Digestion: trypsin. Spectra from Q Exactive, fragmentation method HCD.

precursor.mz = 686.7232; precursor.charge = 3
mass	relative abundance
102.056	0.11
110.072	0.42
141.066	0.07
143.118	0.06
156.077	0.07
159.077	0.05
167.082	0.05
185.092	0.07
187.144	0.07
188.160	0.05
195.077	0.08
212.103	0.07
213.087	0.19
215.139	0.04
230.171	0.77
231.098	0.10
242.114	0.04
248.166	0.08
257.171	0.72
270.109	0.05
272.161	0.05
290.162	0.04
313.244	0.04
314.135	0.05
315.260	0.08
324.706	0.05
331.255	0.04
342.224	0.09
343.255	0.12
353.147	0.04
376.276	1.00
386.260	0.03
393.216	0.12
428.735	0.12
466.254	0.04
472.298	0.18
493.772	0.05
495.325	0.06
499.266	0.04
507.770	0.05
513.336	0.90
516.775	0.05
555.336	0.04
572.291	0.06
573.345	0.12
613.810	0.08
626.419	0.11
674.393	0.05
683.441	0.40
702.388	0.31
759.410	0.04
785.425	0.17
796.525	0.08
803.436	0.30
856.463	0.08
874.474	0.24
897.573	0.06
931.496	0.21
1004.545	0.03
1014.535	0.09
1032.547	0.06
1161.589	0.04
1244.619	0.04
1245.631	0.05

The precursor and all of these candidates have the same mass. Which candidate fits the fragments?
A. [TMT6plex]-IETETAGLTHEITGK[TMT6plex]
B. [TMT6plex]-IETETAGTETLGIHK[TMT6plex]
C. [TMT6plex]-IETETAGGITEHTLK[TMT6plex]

Result: B, [TMT6plex]-IETETAGTETLGIHK[TMT6plex]. b and y ions matched to peaks: 8 for A, 17 for B and 8 for C.

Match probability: 0.99
Matched peaks:
y1	376.276
y2	513.336
cleaved tag	230.171
y2 2+	257.171
immonium H	110.072
y4	683.441
b4	702.388
b5	803.436
b6	874.474
b7	931.496
int. ET-H2O	213.087
b2	472.298
b5-H2O	785.425
b1	343.255
b3	573.345
immonium E	102.056
y3	626.419
int. ET	231.098
y4 2+	342.224
b8-H2O	1014.535
a1	315.260
b6-H2O	856.463
y5	796.525
int. GT-H2O	141.066
int. TL-CO	187.144
y6	897.573
b8	1032.547
y2-H2O	495.325
a4	674.393
int. GT	159.077
b10-H2O 13C	1245.631
int. TLG	272.161
int. TL	215.139
b10-H2O	1244.619
b9	1161.589
b3-H2O	555.336
a8	1004.545